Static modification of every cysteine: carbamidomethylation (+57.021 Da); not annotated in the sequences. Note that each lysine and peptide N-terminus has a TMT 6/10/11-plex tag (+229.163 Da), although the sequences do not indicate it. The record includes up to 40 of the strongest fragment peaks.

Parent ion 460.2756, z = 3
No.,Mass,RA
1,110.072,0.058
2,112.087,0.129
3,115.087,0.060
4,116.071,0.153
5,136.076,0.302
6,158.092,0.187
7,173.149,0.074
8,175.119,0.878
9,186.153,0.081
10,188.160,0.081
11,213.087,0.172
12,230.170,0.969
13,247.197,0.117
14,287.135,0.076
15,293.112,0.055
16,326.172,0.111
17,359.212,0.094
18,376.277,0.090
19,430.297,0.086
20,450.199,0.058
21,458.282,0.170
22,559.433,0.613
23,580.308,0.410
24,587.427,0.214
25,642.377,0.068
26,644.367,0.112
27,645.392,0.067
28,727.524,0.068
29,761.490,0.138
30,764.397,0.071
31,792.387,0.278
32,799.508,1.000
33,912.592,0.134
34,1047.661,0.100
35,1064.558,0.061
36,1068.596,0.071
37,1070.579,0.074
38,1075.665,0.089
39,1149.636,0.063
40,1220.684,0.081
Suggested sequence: KPDIYER - 99%
Elemental formula: C57[13C]8H105N13[15N]2O17
Calculated monoisotopic mass: 1377.8022 Da
Precursor error: +2.0 ppm
Matched intensity: 72%
Protein match: DNA replication licensing factor MCM4 (MCM4, P33991)
Taxon: Homo sapiens
Neutral mass: 1377.805 Da
Stretches of unproven order: P2-D3, Y5-E6
Identified fragments: {"Imm-R-NH3": 112.09, "Imm-Y": 136.08, "y1-NH3": 158.09, "y1": 175.12, "int PD": 213.09, "intact tag": 230.17, "y2-NH3": 287.14, "int YE": 293.11, "int PDI": 326.17, "y3-NH3": 450.20, "a1": 559.43, "y4": 580.31, "b1": 587.43, "y6": 792.39, "b3": 799.51, "b4": 912.59}

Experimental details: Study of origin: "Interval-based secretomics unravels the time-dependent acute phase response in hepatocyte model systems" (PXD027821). The sample was taken from Homo sapiens. Experimental condition: material: secretome (cell culture supernatant). Digestion: trypsin. Spectra from Q Exactive.